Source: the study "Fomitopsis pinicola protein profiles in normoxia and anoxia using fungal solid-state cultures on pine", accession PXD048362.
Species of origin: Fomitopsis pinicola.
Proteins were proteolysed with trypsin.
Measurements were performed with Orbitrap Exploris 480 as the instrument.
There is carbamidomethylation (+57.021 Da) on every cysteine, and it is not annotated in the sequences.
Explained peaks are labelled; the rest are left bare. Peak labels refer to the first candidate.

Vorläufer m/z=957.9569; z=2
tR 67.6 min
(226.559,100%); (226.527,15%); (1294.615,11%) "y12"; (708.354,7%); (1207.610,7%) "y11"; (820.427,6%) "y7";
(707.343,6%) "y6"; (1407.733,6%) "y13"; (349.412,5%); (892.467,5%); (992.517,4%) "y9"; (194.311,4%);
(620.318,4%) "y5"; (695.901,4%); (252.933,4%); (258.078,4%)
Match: SLCM(ox)LSNTTAISTAWSR - fairly high
Precursor mass error: +0.9 ppm | Share of listed intensity explained: 23%